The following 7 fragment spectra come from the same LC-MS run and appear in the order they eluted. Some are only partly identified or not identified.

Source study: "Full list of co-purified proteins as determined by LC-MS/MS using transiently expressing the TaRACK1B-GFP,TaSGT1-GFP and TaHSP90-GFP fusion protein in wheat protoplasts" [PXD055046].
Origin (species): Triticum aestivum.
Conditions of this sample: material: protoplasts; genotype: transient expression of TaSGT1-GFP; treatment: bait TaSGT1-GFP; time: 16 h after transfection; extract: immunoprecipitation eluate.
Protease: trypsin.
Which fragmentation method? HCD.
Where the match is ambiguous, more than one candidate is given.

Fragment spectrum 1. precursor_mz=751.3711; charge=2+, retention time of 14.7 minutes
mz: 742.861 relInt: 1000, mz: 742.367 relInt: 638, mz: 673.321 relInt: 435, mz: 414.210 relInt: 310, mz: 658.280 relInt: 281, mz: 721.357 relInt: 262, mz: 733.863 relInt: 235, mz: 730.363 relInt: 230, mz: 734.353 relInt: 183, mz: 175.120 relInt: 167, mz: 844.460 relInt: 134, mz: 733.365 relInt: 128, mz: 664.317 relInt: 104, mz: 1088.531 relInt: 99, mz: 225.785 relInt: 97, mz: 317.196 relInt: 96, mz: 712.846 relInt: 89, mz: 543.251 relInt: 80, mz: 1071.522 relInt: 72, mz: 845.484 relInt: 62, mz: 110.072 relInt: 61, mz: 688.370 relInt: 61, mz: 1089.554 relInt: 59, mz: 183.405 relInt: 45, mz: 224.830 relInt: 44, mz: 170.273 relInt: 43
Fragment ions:
parent-NH3++ 742.861
parent-H2O++ 742.367
y12++ 673.321
b4+ 414.210
b6+ 658.280
y1+ 175.120
y7+ 844.460
b12++ 664.317
y9+ 1088.531
y3+ 317.196
b5+ 543.251
y9-NH3+ 1071.522
Likeliest peptide: RAADEDIREEAAR [90%]

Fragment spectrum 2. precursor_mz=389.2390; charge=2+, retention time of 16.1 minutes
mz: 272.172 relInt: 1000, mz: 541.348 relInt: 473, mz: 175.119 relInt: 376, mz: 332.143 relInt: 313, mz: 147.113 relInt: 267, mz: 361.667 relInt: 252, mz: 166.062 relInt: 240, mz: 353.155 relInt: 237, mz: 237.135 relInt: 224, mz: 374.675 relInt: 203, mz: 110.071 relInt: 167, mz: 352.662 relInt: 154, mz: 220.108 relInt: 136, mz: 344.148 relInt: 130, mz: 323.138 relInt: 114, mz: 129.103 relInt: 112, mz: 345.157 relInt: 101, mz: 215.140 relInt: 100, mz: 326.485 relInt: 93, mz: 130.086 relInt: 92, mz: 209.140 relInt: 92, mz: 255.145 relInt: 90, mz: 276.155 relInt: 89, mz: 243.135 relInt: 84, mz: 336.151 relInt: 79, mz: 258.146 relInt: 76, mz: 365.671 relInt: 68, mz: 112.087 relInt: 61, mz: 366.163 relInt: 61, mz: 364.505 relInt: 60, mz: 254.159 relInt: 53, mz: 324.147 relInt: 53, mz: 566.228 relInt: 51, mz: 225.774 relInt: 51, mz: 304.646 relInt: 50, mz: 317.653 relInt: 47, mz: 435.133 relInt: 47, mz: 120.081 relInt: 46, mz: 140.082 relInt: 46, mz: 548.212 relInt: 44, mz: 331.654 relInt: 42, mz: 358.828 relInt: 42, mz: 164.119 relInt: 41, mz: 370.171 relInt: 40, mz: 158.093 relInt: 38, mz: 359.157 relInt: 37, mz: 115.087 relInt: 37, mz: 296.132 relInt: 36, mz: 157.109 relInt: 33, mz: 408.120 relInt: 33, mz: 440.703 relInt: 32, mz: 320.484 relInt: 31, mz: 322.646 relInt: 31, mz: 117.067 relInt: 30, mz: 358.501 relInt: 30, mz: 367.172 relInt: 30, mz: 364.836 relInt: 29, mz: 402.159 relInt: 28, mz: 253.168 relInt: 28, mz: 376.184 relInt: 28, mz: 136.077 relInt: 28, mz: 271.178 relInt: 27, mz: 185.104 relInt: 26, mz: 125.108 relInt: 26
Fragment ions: -
Likeliest peptide: not identified

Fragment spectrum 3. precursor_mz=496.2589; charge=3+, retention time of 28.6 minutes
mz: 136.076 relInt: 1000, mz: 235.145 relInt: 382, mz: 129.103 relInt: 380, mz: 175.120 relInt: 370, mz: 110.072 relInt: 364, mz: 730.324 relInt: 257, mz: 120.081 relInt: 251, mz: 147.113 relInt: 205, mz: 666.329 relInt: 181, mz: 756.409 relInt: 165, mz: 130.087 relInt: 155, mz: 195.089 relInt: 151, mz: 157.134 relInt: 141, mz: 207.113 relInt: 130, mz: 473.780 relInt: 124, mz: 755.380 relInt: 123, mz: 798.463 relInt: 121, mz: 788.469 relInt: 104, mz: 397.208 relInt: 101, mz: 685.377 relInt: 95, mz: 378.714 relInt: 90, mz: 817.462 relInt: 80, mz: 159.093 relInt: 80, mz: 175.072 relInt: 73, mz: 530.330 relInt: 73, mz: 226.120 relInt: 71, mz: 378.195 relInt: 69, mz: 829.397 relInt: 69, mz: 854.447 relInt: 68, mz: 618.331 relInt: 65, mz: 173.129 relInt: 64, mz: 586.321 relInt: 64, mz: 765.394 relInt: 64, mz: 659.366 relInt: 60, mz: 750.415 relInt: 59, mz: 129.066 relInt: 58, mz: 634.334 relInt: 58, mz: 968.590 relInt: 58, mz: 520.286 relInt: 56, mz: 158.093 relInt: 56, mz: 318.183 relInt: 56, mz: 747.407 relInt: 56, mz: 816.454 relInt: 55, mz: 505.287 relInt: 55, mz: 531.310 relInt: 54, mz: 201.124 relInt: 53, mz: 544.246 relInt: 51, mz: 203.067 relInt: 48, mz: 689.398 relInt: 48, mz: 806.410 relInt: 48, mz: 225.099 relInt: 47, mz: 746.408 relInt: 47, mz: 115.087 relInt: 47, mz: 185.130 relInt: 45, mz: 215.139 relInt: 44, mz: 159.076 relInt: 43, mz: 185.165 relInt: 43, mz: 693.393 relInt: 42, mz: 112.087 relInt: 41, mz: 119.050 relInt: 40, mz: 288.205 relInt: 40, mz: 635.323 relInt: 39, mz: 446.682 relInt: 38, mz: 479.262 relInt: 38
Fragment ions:
y1+ 175.120
imm H 110.072
imm F 120.081
y6+ 755.380
a2+ 175.072
y6++ 378.195
y7+ 854.447
y5+ 618.331
y10++ 586.321
y11-NH3++ 634.334
y1-NH3+ 158.093
internal IGF 318.183
b2+ 203.067
imm R-NH3 112.087
internal IVHE 479.262
Likeliest peptide: DSIGFIVHEDAKR [85%]

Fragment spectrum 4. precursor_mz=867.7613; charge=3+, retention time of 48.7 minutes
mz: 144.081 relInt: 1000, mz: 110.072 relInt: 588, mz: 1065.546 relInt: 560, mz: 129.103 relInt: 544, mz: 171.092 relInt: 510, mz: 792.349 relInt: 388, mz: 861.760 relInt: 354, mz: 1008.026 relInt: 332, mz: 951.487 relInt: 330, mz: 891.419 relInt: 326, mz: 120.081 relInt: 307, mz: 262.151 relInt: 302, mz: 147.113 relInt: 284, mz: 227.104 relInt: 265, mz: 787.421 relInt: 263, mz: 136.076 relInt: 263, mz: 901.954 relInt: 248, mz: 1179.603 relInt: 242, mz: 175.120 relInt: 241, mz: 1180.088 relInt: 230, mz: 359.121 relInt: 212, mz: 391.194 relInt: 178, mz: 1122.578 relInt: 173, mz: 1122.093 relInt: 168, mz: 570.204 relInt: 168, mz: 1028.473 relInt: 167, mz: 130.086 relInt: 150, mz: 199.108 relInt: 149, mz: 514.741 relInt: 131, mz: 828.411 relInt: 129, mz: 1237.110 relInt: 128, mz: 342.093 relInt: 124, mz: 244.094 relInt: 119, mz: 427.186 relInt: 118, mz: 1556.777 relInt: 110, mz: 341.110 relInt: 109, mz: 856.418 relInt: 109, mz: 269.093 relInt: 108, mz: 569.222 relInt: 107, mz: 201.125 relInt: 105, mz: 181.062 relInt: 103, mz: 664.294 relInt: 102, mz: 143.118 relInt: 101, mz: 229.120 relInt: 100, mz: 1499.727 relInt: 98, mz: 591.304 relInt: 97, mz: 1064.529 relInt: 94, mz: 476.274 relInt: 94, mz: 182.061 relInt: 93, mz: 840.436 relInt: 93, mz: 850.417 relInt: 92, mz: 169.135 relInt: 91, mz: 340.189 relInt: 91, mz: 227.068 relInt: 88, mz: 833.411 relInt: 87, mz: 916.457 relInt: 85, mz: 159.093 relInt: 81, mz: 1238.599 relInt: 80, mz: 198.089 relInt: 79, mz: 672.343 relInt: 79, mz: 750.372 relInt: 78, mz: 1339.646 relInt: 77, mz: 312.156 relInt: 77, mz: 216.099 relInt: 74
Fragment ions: -
Likeliest peptide: no confident match

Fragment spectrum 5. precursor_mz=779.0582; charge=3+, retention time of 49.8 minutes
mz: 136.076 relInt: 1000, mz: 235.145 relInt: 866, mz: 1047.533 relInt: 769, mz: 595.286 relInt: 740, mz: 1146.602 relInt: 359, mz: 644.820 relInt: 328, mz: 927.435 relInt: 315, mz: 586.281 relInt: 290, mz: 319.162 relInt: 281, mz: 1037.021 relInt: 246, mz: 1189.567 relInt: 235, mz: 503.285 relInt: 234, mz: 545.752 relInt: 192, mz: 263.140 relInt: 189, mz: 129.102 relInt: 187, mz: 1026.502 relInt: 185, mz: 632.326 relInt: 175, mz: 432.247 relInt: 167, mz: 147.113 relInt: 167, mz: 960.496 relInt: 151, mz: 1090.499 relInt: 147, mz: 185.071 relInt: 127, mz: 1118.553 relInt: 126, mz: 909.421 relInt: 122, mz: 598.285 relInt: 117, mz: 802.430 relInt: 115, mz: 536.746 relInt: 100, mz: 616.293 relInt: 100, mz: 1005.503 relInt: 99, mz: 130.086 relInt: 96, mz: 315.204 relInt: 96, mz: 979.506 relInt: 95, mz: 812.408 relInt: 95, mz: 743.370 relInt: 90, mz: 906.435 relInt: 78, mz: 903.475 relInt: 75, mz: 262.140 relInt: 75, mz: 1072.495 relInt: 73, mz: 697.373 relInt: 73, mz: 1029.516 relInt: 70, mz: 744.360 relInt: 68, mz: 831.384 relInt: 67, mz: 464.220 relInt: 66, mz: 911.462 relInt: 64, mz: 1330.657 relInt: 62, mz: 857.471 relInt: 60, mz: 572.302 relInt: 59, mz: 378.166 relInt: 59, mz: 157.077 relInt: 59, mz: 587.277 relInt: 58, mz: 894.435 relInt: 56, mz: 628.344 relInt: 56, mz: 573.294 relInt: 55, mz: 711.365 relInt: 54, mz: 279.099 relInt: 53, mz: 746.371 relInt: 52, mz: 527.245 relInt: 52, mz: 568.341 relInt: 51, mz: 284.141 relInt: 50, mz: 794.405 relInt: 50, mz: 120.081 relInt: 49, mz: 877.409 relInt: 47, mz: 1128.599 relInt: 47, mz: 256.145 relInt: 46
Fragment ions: -
Likeliest peptide: not identified

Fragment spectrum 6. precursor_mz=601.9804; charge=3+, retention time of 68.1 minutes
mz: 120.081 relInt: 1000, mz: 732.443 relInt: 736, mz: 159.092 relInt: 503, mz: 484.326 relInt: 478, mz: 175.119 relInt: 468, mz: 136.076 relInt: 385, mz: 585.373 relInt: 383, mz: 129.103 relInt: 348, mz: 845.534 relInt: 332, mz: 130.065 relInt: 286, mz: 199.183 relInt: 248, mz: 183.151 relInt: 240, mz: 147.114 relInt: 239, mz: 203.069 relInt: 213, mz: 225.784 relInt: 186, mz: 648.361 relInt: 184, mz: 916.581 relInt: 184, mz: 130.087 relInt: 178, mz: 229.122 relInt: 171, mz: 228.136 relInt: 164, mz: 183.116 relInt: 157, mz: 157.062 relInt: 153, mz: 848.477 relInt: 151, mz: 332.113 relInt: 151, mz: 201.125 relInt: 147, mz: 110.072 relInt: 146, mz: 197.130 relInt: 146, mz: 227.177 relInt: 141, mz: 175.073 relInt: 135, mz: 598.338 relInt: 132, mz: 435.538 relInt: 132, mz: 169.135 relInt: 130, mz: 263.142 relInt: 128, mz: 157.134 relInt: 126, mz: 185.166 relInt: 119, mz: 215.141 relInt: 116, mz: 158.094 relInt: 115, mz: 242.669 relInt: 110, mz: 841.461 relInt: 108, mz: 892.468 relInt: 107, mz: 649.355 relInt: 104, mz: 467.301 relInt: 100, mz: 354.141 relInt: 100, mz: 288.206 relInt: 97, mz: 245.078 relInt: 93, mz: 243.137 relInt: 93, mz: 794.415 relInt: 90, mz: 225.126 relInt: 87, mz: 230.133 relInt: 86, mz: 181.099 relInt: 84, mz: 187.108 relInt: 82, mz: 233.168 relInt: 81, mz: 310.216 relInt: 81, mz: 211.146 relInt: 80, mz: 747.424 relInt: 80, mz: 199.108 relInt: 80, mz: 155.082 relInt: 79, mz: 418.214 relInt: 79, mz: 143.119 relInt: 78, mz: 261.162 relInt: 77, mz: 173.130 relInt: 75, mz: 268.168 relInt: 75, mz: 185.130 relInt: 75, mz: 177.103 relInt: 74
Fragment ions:
imm F 120.081
y6+ 732.443
imm W 159.092
y4+ 484.326
y1+ 175.119
y5+ 585.373
y7+ 845.534
b2+ 203.069
y8+ 916.581
internal LD 229.122
b3+ 332.113
internal LD-CO 201.125
internal PV 197.130
a2+ 175.073
internal PV-CO 169.135
internal AI-CO 157.134
internal EL-CO 215.141
y1-NH3+ 158.094
y4++ 242.669
y4-NH3+ 467.301
y2+ 288.206
internal DE 245.078
internal EL 243.137
internal EL-H2O 225.126
internal TP-H2O 181.099
internal IF-CO 233.168
internal PVL 310.216
internal TP 199.108
internal IF 261.162
internal AI 185.130
Likeliest peptide: SDELDAAWAIFTPVLR [99%]

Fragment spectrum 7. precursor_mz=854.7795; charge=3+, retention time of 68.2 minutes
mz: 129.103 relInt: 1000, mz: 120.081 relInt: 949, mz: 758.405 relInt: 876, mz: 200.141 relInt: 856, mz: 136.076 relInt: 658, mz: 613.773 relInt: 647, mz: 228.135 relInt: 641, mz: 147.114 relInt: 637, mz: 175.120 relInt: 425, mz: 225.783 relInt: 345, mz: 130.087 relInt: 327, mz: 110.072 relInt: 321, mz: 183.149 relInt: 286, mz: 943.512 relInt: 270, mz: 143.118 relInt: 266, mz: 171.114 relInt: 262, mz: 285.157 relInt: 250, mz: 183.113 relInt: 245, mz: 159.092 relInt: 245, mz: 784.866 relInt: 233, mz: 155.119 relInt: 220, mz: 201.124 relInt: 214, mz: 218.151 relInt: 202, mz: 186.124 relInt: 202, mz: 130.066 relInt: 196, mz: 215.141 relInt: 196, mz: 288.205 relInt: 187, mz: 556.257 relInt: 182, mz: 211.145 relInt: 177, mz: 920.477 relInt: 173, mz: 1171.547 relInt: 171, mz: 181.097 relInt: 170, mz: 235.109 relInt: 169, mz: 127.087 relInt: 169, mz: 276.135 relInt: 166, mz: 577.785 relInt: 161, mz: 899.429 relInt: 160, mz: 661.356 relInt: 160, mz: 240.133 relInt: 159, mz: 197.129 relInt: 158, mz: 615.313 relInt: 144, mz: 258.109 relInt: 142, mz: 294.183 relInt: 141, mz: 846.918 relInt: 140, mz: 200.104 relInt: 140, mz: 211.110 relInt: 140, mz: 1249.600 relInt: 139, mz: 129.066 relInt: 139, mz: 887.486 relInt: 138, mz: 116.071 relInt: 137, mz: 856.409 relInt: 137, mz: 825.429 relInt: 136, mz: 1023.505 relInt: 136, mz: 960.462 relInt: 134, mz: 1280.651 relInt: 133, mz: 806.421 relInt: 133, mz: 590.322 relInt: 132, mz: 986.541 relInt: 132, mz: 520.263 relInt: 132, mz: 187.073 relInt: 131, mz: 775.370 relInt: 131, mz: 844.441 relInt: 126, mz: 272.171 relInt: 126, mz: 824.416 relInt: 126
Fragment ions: -
Likeliest peptide: no reliable match